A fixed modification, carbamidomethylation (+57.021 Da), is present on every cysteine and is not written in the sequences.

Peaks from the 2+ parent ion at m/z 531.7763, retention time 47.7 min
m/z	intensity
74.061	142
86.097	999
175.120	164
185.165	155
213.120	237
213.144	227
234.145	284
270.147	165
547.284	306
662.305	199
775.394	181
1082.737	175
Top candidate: TSVLDGVSER
Conf.: good
Mods: none
Mass error: +2.6 ppm
Bond coverage: 4 of 9
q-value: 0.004
Neutral mass: 1061.538 Da
Peak labels:
74.061	142	a1
86.097	999	imm(L/I)
175.120	164	y1
185.165	155	none
213.120	237	none
213.144	227	none
234.145	284	none
270.147	165	b3-H2O
547.284	306	y5
662.305	199	y6
775.394	181	y7
1082.737	175	none

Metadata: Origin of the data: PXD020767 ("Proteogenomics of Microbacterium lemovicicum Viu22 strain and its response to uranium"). Source organism: Microbacterium sp. LEw-1055. Proteins separated by SDS-PAGE, bands sliced and digested with trypsin; peptides analysed by nanoLC-MS/MS on a Q Exactive HF with a 180-min gradient. Recorded for this sample: strain: Viu22. Digestion: trypsin. Analysis was carried out on Q Exactive HF.